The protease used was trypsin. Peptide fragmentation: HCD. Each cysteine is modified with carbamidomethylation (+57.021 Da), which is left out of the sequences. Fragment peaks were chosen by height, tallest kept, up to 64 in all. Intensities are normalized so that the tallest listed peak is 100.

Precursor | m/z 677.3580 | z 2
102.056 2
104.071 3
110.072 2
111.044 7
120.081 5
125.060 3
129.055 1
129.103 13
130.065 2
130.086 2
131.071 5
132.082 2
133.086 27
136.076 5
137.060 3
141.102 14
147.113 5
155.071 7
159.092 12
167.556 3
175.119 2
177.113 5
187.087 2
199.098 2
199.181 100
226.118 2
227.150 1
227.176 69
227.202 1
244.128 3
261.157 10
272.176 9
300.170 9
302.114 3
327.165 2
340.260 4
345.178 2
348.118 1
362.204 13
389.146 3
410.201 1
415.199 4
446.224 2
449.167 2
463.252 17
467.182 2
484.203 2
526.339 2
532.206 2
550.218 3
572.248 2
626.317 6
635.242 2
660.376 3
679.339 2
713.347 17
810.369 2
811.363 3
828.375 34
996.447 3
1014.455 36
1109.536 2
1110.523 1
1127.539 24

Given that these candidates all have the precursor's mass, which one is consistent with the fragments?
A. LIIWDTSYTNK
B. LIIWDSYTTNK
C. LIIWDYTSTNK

Select B (LIIWDSYTTNK). Match counts for b and y ions: 10 for A, 12 for B and 10 for C.

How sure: 0.99
Interpreted peaks: [(129.103, "y1-H2O"), (130.086, "y1-NH3"), (136.076, "Imm-Y"), (147.113, "y1"), (159.092, "Imm-W"), (199.181, "a2"), (227.176, "b2"), (244.128, "y2-NH3"), (261.157, "y2"), (272.176, "internal IW-CO"), (300.170, "internal IW"), (302.114, "internal WD"), (340.260, "b3"), (345.178, "y3-NH3"), (362.204, "y3"), (389.146, "internal WDS"), (415.199, "internal IWD"), (446.224, "y4-NH3"), (463.252, "y4"), (526.339, "b4"), (626.317, "y5"), (713.347, "y6"), (810.369, "y7-H2O"), (828.375, "y7"), (996.447, "y8-H2O"), (1014.455, "y8"), (1109.536, "y9-H2O"), (1127.539, "y9")]